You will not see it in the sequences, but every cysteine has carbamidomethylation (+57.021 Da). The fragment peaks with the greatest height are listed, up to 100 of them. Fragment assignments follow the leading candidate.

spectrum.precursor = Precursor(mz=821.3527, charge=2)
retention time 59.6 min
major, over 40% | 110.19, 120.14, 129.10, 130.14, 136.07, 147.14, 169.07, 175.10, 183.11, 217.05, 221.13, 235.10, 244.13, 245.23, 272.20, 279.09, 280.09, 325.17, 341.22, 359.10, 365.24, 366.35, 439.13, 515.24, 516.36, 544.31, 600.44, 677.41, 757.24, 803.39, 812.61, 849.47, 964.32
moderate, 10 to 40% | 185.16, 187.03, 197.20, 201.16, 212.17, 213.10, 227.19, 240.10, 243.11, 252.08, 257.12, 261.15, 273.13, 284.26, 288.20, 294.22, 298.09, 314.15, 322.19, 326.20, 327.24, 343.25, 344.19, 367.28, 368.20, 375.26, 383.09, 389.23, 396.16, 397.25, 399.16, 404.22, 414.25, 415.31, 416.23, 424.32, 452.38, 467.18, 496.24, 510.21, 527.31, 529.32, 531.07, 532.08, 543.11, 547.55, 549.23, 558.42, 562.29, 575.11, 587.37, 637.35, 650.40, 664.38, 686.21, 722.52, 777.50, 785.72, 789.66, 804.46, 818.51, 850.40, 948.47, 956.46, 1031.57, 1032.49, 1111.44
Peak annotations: 120.14 = imm F, 175.10 = y1, 217.05 = a2, 245.23 = b2, 257.12 = y2-NH3, 359.10 = b3, 399.16 = b4-NH3, 416.23 = b4, 549.23 = y4, 650.40 = a6, 677.41 = y5, 812.61 = precursor-H2O++, 849.47 = y7, 1111.44 = y9
Interpretation: (+42.01)-MANGDFDGDQFQVR
Match probability: 0.85
Could also be: something else [0.15]
Mods: acetylation on the N-terminus; Theoretical neutral mass: 1640.6889 Da; Mass error: +1.2 ppm; Matched intensity: 17%; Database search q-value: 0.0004; Species: Salmonella phage; Measured neutral mass: 1640.691 Da; Order not shown by the fragments: M1-A2, F6-D7, G8-D9, F11-V13

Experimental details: Origin (species): Salmonella phage SPN3US. The peptides result from digestion with trypsin. Recorded on Orbitrap Fusion Lumos. Fragment tolerance: 0.5 m/z.